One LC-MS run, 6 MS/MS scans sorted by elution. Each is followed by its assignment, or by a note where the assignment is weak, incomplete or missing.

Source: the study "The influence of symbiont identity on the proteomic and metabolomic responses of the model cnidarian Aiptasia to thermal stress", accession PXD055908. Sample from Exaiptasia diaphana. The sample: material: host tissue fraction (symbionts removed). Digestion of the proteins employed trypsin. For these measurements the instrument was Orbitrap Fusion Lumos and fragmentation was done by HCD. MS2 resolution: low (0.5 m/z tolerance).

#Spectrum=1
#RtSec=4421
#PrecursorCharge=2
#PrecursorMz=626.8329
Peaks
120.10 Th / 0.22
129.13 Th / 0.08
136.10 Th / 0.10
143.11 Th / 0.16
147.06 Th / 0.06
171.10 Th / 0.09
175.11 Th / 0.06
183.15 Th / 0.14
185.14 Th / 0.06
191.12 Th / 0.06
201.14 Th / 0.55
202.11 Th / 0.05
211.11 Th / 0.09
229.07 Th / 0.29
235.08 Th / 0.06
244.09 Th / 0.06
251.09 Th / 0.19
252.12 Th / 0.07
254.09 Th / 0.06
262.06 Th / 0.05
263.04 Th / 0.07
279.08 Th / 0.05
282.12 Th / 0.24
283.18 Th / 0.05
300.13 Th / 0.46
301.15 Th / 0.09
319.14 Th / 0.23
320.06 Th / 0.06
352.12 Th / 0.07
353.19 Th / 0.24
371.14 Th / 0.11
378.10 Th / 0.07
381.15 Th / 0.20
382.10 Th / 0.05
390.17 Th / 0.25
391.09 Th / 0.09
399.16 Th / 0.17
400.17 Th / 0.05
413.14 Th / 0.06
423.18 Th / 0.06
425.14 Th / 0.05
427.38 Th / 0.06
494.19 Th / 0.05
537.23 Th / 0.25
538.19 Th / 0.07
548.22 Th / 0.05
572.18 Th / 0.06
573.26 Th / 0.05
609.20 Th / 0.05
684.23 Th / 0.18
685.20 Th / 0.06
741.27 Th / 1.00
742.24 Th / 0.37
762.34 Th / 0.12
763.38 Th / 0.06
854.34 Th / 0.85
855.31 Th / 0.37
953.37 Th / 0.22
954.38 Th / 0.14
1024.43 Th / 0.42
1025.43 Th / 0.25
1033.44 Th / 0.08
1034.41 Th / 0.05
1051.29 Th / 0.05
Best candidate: EVAVIGFFAD(cam)K
Probability correct: 0.75
Alternatives: none found
Marked peaks: imm F at 120.10, y(1)-H2O at 129.13, y(1) at 147.06, a(2) at 201.14, b(2)-H2O at 211.11, b(2) at 229.07, b(3)-H2O at 282.12, b(3) at 300.13, y(2) at 319.14, a(4) or y(6)(2+) at 371.14, b(4)-H2O at 381.15, y(3) at 390.17, y(3) isotope at 391.09, b(4) at 399.16, b(4) isotope at 400.17, b(5)-H2O at 494.19, y(4) at 537.23, y(4) isotope at 538.19, y(5) at 684.23, y(5) isotope at 685.20, y(6) at 741.27, y(6) isotope at 742.24, y(7) at 854.34, y(7) isotope at 855.31, y(8) at 953.37, y(8) isotope at 954.38, y(9) at 1024.43, y(9) isotope at 1025.43

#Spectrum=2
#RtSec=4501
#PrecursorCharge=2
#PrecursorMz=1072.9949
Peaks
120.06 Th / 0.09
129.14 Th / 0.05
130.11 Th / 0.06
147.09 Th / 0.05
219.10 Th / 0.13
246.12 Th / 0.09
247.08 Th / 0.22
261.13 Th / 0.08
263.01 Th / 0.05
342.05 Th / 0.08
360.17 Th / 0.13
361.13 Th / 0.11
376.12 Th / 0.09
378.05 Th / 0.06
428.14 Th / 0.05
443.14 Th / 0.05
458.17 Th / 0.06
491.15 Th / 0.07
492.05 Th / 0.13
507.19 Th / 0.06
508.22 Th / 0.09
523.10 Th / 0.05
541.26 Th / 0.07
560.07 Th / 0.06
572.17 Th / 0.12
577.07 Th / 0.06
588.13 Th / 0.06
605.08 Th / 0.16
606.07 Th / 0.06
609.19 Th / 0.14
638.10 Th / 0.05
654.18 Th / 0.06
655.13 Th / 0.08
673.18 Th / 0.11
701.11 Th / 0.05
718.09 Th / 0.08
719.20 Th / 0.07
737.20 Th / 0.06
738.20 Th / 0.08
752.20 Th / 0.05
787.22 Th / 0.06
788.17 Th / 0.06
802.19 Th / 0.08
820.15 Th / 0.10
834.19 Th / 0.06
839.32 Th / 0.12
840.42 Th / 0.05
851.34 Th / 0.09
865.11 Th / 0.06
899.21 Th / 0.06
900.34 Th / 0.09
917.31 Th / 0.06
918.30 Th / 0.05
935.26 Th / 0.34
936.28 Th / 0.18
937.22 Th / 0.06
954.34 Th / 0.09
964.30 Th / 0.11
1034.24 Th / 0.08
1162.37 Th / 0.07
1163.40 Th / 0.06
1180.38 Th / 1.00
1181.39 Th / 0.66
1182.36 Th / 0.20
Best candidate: VFLM(ox)DDNIPEDTETFDVK picked at isotope +1
Probability correct: 0.99
Alternatives: none found
Marked peaks: imm F at 120.06, y(1)-NH3 at 130.11, y(1) at 147.09, a(2) at 219.10, y(2) at 246.12, b(2) at 247.08, b(3)-H2O at 342.05, b(3) at 360.17, y(3) at 361.13, y(4)-NH3 at 491.15, b(4) at 507.19, y(4) at 508.22, y(5) at 609.19, b(6) at 737.20, y(6) at 738.20, b(7)-NH3 at 834.19, y(7) at 839.32, y(7) isotope at 840.42, b(7) at 851.34, y(8) at 954.34, b(8) at 964.30, y(10) at 1180.38, y(10) isotope at 1181.39

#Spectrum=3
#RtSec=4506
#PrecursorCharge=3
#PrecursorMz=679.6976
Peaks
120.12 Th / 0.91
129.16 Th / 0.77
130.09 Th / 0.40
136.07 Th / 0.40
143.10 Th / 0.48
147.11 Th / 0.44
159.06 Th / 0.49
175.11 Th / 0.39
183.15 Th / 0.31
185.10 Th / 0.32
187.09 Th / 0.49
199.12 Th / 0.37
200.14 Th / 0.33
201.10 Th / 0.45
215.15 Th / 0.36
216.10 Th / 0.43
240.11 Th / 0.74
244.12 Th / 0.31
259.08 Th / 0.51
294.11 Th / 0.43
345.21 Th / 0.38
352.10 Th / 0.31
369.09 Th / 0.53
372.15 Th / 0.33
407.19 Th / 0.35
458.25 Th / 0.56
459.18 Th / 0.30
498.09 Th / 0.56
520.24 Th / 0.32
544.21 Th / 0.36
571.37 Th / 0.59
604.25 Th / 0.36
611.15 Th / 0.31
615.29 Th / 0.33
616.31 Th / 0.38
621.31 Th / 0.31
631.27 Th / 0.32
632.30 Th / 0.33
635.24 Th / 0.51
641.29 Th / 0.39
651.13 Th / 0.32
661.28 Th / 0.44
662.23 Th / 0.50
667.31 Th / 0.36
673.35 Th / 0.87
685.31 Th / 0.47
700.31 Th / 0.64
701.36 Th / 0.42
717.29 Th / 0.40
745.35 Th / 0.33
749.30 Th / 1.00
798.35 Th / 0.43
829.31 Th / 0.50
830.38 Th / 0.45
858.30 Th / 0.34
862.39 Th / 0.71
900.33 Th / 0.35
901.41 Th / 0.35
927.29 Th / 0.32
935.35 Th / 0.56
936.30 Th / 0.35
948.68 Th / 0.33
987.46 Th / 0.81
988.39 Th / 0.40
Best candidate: KSSQIFEDLSAEEIIAVR picked at isotope +2
Probability correct: 0.99
Alternatives: none found
Marked peaks: imm F at 120.12, y(1) at 175.11, b(2) at 216.10, y(3) at 345.21, y(4) at 458.25, b(5) at 544.21, y(5) at 571.37, b(11)(2+) at 604.25, y(6) at 700.31, y(7) at 829.31, y(8) at 900.33, b(8) at 935.35, b(8) isotope at 936.30, y(9) at 987.46, y(9) isotope at 988.39

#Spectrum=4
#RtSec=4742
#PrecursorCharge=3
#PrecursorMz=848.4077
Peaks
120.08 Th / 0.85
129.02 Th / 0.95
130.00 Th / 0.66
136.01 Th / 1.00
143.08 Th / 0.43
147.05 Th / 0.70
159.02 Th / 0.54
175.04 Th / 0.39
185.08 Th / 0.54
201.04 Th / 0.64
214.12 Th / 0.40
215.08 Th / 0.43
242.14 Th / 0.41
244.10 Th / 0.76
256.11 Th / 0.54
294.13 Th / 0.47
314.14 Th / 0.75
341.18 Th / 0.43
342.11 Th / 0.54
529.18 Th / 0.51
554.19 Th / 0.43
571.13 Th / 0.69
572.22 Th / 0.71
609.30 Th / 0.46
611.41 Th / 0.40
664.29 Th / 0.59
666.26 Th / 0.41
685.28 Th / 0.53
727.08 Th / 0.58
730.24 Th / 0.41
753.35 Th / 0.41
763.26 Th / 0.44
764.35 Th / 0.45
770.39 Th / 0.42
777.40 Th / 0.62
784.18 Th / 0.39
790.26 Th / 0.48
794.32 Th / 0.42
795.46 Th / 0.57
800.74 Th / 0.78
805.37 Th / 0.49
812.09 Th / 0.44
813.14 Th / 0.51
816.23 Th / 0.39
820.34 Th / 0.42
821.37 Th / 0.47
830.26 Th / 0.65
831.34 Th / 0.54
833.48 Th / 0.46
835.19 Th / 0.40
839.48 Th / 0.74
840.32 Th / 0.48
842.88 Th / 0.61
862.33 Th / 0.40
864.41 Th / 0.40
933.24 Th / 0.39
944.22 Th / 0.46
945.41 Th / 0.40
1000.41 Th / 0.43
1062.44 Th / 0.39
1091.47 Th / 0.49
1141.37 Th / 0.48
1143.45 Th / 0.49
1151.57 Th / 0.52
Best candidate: (cam)-SPDGDKYIEC(cam)TENEAIKELFK
Probability correct: 0.30
Alternatives: SPD(cam)GDKYIEC(cam)TENEAIKELFK - 0.15; SPDGD(cam)KYIEC(cam)TENEAIKELFK - 0.15
Marked peaks (best match): imm F at 120.08, y(1)-H2O at 129.02, imm Y at 136.01, y(1) at 147.05, a(2) at 214.12, b(2) at 242.14, y(2) at 294.13, b(5) at 529.18, y(5) at 664.29, b(12)(2+) at 727.08, y(6) at 777.40, b(7) at 820.34, y(14)(2+) at 862.33, b(8) at 933.24, y(15)(2+) at 944.22, b(9) at 1062.44, y(9) at 1091.47, y(19)(2+) at 1151.57

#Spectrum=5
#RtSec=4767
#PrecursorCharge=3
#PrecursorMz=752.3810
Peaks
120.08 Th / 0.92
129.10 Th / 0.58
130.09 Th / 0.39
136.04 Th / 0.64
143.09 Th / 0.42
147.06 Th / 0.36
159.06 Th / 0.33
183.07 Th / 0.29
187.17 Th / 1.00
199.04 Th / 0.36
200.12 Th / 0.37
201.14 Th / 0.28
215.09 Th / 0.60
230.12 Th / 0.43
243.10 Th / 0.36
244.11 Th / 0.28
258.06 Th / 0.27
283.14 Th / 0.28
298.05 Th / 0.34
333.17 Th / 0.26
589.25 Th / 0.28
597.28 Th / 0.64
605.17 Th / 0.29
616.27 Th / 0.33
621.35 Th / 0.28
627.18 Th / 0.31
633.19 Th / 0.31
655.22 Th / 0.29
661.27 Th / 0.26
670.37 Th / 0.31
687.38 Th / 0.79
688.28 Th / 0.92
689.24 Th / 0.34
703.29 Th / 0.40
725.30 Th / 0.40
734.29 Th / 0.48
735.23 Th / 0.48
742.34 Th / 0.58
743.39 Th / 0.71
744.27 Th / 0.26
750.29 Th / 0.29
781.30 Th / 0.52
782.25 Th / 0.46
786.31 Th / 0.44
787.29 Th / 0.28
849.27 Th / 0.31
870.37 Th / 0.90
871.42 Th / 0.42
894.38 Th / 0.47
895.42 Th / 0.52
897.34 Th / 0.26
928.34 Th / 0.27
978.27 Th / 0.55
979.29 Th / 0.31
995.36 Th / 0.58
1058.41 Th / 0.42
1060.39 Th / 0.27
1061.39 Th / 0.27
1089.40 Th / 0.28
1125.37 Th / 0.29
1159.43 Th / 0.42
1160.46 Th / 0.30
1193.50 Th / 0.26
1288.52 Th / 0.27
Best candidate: KYDVDEVEFTNQVAQVLEK picked at isotope +1
Probability correct: 0.95
Alternatives: none found
Marked peaks: imm F at 120.08, imm Y at 136.04, y(1) at 147.06, y(2)-H2O at 258.06, b(10)-NH3(2+) or b(10)-H2O(2+) at 605.17, y(5) at 616.27, b(5) at 621.35, y(6) at 687.38, y(12)(2+) at 703.29, b(12)(2+) at 735.23, b(6) at 750.29, y(7) at 786.31, y(7) isotope at 787.29, b(7) at 849.27, y(8)-NH3 at 897.34, b(8) at 978.27, b(8) isotope at 979.29, b(9) at 1125.37

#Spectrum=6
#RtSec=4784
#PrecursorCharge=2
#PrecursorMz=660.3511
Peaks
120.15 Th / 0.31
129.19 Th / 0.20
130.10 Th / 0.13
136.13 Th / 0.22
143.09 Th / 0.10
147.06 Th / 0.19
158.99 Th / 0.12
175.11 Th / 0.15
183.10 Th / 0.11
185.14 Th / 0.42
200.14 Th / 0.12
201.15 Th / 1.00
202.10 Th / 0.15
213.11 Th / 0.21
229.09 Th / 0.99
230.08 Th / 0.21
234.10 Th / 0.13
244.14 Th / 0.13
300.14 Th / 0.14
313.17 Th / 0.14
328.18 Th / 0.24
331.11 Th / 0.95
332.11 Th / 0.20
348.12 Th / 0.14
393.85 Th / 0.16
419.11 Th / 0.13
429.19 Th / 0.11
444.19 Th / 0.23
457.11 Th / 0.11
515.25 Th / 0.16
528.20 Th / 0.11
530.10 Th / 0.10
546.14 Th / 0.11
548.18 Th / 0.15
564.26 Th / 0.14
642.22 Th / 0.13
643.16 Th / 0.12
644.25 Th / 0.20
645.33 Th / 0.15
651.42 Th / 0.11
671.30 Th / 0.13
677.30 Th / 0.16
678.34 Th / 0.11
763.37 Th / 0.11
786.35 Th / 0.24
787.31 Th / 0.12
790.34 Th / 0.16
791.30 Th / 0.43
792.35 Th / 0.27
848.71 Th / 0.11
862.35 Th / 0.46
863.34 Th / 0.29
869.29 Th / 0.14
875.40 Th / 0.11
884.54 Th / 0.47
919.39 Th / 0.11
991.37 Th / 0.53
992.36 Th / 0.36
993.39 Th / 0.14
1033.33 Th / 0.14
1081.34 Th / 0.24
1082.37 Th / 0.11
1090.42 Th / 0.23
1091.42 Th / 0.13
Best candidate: DLVEAFEALPSK picked at isotope +1
Probability correct: 0.99
Alternatives: none found
Marked peaks: imm F at 120.15, y(1) at 147.06, a(2) at 201.15, b(2) at 229.09, y(2) at 234.10, a(3) at 300.14, b(3) at 328.18, y(3) at 331.11, a(4) at 429.19, y(4) at 444.19, b(4) at 457.11, y(5) at 515.25, b(5) at 528.20, y(6) at 644.25, b(7)-H2O at 786.35, b(7)-H2O isotope at 787.31, y(7) at 791.30, y(7) isotope at 792.35, y(8) at 862.35, y(8) isotope at 863.34, b(8) at 875.40, y(9) at 991.37, y(9) isotope at 992.36, y(10) at 1090.42, y(10) isotope at 1091.42